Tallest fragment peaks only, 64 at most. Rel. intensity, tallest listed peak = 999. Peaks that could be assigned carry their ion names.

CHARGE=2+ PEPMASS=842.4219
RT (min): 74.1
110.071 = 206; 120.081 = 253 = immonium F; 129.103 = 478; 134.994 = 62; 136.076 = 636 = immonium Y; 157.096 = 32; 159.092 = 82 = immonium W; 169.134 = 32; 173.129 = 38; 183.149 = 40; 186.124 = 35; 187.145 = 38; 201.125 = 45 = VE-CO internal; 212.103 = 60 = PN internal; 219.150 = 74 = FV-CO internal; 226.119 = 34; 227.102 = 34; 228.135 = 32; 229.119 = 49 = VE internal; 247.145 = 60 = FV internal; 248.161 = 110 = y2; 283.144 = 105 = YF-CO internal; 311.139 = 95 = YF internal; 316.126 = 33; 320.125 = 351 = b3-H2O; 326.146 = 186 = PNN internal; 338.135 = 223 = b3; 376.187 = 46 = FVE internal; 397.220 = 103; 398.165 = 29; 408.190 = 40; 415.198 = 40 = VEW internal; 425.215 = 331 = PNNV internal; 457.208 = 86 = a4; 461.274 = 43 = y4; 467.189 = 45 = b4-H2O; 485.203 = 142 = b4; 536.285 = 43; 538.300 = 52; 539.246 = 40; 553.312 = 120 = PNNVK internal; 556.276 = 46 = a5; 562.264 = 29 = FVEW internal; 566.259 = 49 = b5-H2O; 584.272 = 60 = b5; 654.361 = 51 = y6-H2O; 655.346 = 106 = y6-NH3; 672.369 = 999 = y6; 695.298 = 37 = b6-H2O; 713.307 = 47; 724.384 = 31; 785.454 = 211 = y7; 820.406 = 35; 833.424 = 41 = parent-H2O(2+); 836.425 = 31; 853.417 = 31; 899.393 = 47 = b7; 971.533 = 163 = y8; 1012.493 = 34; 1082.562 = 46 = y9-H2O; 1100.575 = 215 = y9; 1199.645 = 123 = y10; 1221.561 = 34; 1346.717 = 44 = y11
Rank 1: SSYFVEWIPNNVKT (0.99)
Chemical formula: C79H114N18O23; Matched intensity: 77%; Order taken from the database: S1-Y3, P9-N10, N11-V12, K13-T14

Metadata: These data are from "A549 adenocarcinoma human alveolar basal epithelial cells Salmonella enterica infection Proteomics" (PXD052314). The study's record names Escherichia coli and Homo sapiens. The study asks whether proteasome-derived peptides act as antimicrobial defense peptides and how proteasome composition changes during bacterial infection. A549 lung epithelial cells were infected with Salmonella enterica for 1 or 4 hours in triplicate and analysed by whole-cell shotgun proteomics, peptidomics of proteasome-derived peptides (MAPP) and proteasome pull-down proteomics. Take into account that no protease digestion was applied to these peptides. Measured on Orbitrap Exploris 480 (HCD).